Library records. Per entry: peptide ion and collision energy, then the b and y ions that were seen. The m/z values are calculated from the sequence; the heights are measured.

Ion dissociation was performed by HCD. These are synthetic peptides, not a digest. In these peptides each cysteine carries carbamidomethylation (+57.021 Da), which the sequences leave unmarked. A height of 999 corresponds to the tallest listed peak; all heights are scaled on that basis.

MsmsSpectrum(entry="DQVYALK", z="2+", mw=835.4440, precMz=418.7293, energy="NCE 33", mz=[147.113, 244.093, 260.197, 331.234, 343.161, 494.297, 593.366, 690.346], I=[999, 679, 642, 509, 65, 625, 443, 37], ann=["y(1)", "b(2)", "y(2)", "y(3)", "b(3)", "y(4)", "y(5)", "b(6)"])

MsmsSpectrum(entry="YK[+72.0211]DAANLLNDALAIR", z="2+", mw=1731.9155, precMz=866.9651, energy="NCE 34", mz=[175.119, 288.203, 359.240, 364.187, 472.324, 479.214, 543.361, 550.251, 621.288, 658.388, 735.331, 772.431, 848.415, 885.515, 998.599, 1112.642, 1183.679, 1254.716, 1369.743, 1569.859], I=[641, 116, 180, 397, 87, 498, 533, 120, 65, 126, 43, 446, 65, 711, 411, 642, 450, 384, 999, 23], ann=["y(1)", "y(2)", "y(3)", "b(2)", "y(4)", "b(3)", "y(5)", "b(4)", "b(5)", "y(6)", "b(6)", "y(7)", "b(7)", "y(8)", "y(9)", "y(10)", "y(11)", "y(12)", "y(13)", "y(14)"])

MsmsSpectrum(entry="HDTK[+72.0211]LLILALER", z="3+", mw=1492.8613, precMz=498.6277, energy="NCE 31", mz=[175.119, 277.632, 301.187, 304.162, 417.246, 488.283, 554.257, 601.367, 667.341, 714.451, 780.425, 827.535, 893.509], I=[292, 55, 424, 216, 522, 999, 560, 636, 661, 270, 225, 105, 265], ann=["y(1)", "b(4)++", "y(5)++", "y(2)", "y(3)", "y(4)", "b(4)", "y(5)", "b(5)", "y(6)", "b(6)", "y(7)", "b(7)"])

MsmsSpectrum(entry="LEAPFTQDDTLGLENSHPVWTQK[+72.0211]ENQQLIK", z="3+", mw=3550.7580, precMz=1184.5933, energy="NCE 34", mz=[147.113, 243.134, 260.197, 314.171, 373.281, 558.292, 629.398, 743.441, 954.502, 1118.500, 1161.098, 1176.561, 1268.164, 1301.706, 1383.191, 1487.785, 1683.906], I=[484, 999, 227, 322, 116, 140, 141, 127, 522, 205, 215, 175, 183, 308, 207, 290, 584], ann=["y(1)", "b(2)", "y(2)", "b(3)", "y(3)", "b(5)", "y(5)", "y(6)", "y(15)++", "b(10)", "y(19)++", "b(21)++", "y(21)++", "y(10)", "y(23)++", "y(11)", "y(13)"])

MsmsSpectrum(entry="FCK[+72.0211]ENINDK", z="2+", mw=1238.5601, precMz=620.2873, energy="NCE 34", mz=[147.113, 245.137, 262.140, 376.183, 466.738, 489.267, 603.310, 732.352, 932.468], I=[183, 10, 279, 556, 47, 194, 414, 661, 999], ann=["y(1)", "y(4)++", "y(2)", "y(3)", "y(7)++", "y(4)", "y(5)", "y(6)", "y(7)"])

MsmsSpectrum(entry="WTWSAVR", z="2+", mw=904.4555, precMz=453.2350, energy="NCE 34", mz=[175.119, 274.187, 288.134, 345.224, 432.257, 618.336, 719.383], I=[999, 43, 78, 101, 700, 893, 514], ann=["y(1)", "y(2)", "b(2)", "y(3)", "y(4)", "y(5)", "y(6)"])

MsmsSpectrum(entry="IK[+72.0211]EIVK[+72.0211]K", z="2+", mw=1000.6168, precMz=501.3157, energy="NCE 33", mz=[147.113, 314.207, 347.229, 443.250, 444.774, 446.297, 556.334, 559.381, 655.403, 688.424, 888.540], I=[211, 414, 965, 487, 207, 486, 97, 376, 35, 999, 760], ann=["y(1)", "b(2)", "y(2)", "b(3)", "y(6)++", "y(3)", "b(4)", "y(4)", "b(5)", "y(5)", "y(6)"])

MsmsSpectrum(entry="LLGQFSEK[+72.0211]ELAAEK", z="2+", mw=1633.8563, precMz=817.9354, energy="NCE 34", mz=[147.113, 227.175, 276.155, 284.197, 347.193, 412.255, 418.230, 531.314, 559.324, 612.311, 660.356, 761.393, 860.472, 989.515, 1076.547, 1223.615, 1351.674, 1408.695, 1521.780], I=[300, 652, 165, 101, 404, 122, 481, 329, 60, 33, 330, 24, 392, 248, 999, 776, 28, 577, 27], ann=["y(1)", "b(2)", "y(2)", "b(3)", "y(3)", "b(4)", "y(4)", "y(5)", "b(5)", "y(10)++", "y(6)", "y(13)++", "y(7)", "y(8)", "y(9)", "y(10)", "y(11)", "y(12)", "y(13)"])

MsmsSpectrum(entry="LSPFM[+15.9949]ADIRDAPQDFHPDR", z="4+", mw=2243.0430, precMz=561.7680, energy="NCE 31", mz=[175.119, 201.123, 262.632, 290.146, 336.167, 387.199, 393.680, 451.881, 489.576, 506.236, 524.258, 524.268, 527.918, 541.754, 551.597, 600.609, 649.632, 652.309, 663.317, 671.326, 677.318, 681.983, 729.856, 733.860, 778.344, 791.374, 826.892, 860.904, 900.410, 914.411, 973.944, 1011.464, 1047.529, 1197.528], I=[999, 517, 207, 70, 371, 507, 33, 52, 439, 114, 89, 89, 54, 55, 203, 68, 236, 30, 176, 205, 197, 231, 111, 171, 19, 114, 198, 10, 207, 18, 63, 80, 25, 22], ann=["y(1)", "b(2)", "y(4)++", "y(2)", "y(5)++", "y(3)", "y(6)++", "y(11)+++", "y(12)+++", "y(8)++", "y(4)", "b(9)++", "y(13)+++", "y(9)++", "y(14)+++", "y(15)+++", "y(16)+++", "b(17)+++", "b(6)", "y(5)", "y(11)++", "y(17)+++", "b(13)++", "y(12)++", "b(7)", "y(13)++", "y(14)++", "b(15)++", "y(15)++", "y(7)", "y(16)++", "y(8)", "b(9)", "y(10)"])

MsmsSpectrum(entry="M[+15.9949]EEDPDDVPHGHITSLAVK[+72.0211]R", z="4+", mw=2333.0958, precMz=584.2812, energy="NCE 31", mz=[175.119, 237.655, 249.157, 273.174, 277.085, 329.716, 373.232, 375.235, 406.128, 423.756, 430.914, 459.179, 463.265, 474.303, 496.288, 521.155, 530.556, 534.630, 545.341, 548.827, 577.338, 605.323, 618.208, 619.735, 643.666, 645.867, 658.425, 686.680, 688.265, 694.394, 733.234, 743.928, 744.807, 745.457, 795.330, 801.442, 838.846, 846.504, 848.261, 858.955, 907.481, 947.330, 959.588, 964.995, 980.441, 1096.647, 1153.669, 1181.442, 1290.728], I=[275, 70, 8, 65, 324, 96, 17, 243, 240, 37, 17, 7, 41, 613, 21, 392, 33, 28, 999, 65, 47, 323, 29, 27, 6, 128, 297, 6, 220, 624, 57, 74, 12, 632, 16, 112, 14, 302, 228, 42, 142, 44, 74, 5, 12, 68, 110, 25, 36], ann=["y(1)", "y(3)++", "y(6)+++", "y(4)++", "b(2)", "y(5)++", "y(6)++", "y(2)", "b(3)", "y(7)++", "y(11)+++", "b(12)+++", "y(12)+++", "y(3)", "y(13)+++", "b(4)", "b(14)+++", "y(14)+++", "y(4)", "y(9)++", "y(10)++", "y(16)+++", "b(5)", "b(11)++", "y(17)+++", "y(11)++", "y(5)", "y(18)+++", "b(12)++", "y(12)++", "b(6)", "y(13)++", "b(13)++", "y(6)", "b(14)++", "y(14)++", "b(15)++", "y(7)", "b(7)", "y(15)++", "y(16)++", "b(8)", "y(8)", "y(17)++", "b(18)++", "y(9)", "y(10)", "b(10)", "y(11)"])

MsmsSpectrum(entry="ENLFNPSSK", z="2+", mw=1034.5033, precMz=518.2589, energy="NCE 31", mz=[147.113, 234.145, 244.093, 321.177, 396.716, 418.230, 504.245, 532.273, 679.341, 792.425, 802.373], I=[417, 160, 424, 91, 42, 999, 83, 560, 610, 240, 13], ann=["y(1)", "y(2)", "b(2)", "y(3)", "y(7)++", "y(4)", "b(4)", "y(5)", "y(6)", "y(7)", "b(7)"])